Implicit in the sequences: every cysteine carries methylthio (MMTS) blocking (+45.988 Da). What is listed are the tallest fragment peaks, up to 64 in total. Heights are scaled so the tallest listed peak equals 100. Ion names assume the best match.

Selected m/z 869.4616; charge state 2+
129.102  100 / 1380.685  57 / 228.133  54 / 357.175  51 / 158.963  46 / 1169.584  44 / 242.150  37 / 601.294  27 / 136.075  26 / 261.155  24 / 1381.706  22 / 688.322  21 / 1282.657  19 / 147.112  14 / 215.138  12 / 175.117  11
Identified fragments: 147.112 y1; 261.155 y2; 1169.584 y9; 1282.657 y10; 228.133 b2; 357.175 b3; 129.102 y1-H2O; 242.150 internal-QI; 136.075 imm. Y
What it could be: {"VQEVINQIKDFYNK": "90%"}
Mods: none; Monoisotopic mass: 1736.9097 Da; Error: -0.6 ppm; Matched intensity: 65%; Bond coverage: 6 of 13; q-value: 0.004; Protein: 3-keto-steroid reductase ERG27 (ERG27, Q12452); Residues: 45-58; Organism: Saccharomyces cerevisiae; Neutral mass: 1736.909 Da; Order not fixed by the main ion series: V1-Q2, N6-Y12

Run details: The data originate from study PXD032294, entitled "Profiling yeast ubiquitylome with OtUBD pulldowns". Material from Saccharomyces cerevisiae was analysed. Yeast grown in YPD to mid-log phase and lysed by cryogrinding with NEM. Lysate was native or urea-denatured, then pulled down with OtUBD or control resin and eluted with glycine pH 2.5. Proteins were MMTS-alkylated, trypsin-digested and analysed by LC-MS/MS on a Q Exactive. The sample: material: whole cell lysate, affinity pulldown eluate; medium: YPD; time: mid-exponential phase. The peptides come from proteins digested with trypsin. The spectra were recorded on Q Exactive.